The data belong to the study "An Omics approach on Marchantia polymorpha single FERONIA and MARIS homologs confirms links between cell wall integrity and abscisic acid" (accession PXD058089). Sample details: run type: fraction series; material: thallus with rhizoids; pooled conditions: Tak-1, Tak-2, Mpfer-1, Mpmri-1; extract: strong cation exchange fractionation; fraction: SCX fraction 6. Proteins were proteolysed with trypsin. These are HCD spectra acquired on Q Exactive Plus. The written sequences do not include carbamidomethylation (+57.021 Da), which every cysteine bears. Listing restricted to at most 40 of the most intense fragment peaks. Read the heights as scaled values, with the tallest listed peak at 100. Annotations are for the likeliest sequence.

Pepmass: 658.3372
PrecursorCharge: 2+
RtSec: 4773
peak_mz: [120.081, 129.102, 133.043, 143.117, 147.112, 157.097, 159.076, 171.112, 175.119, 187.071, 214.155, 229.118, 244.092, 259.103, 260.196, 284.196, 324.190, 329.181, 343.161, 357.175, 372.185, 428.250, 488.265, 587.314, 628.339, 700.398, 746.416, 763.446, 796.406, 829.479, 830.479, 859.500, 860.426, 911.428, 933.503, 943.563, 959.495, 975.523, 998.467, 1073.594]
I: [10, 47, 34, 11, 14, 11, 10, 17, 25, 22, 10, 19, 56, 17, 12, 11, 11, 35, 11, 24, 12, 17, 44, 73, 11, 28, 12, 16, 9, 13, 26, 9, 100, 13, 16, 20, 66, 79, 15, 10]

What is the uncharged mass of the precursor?
1314.660 Da, from (m/z − 1.00728) × 2.

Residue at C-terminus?
It is arginine (R).

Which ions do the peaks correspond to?
133.04 = imm C(cam), 143.12 = internal GL-CO, 159.08 = a2, 171.11 = internal GL, 175.12 = y1, 187.07 = b2, 229.12 = internal LD, 244.09 = b3, 329.18 = a4, 357.18 = b4, 587.31 = y5, 700.40 = y6, 860.43 = y7, 959.50 = y8

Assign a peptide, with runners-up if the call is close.
#1 GEGLVCLPSLDR | very high, 99%

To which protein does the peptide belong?
Uncharacterized protein (AXG93_3468s1000, A0A176WIN3), residues 191 to 202; it is shared, with other genes numbering 1.